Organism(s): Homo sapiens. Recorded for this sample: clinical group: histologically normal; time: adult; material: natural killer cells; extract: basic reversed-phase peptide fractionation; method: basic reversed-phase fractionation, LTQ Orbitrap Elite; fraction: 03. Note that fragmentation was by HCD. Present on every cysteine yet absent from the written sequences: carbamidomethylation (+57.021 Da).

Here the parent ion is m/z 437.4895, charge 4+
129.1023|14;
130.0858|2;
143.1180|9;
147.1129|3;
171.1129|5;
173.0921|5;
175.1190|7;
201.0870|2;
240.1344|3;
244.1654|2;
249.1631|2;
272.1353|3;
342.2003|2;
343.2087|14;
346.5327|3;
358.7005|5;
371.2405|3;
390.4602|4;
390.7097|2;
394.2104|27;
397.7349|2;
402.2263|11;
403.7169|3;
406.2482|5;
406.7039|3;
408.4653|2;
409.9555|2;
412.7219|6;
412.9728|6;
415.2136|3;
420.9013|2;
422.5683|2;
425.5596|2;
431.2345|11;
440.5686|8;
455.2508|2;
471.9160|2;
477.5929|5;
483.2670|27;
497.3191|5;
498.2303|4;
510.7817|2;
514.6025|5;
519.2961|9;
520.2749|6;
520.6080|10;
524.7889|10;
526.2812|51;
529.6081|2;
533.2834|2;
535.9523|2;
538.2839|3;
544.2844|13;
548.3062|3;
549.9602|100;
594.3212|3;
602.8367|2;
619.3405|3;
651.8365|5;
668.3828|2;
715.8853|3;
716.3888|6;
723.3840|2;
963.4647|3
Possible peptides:
* VAEKDRPHEGTRPVR, 99%
Modifications: none | Chemical formula: C73H123N27O23 | Monoisotopic mass: 1745.9285 Da | Mass error: +0.2 ppm | Cleavages seen: 9 of 14 | Protein: Coronin-1A (CORO1A, P31146) | Taxon: Homo sapiens | Neutral mass: 1745.929 Da
Assigned peaks: 549.9602 [y14^3+], 526.2812 [y13^3+], 483.2670 [y12^3+], 343.2087 [y6^2+], 402.2263 [y10^3+], 524.7889 [y9^2+], 143.1180 [a2], 440.5686 [y11^3+], 175.1190 [y1], 412.7219 [y14^4+], 412.9728 [y14^4+ isotope], 651.8365 [y11-NH3^2+], 171.1129 [b2], 173.0921 [internal AE-CO], 371.2405 [y3], 715.8853 [y12-NH3^2+], 272.1353 [internal DR], 594.3212 [y10-NH3^2+], 201.0870 [internal AE], 668.3828 [y6-NH3], 602.8367 [y10^2+]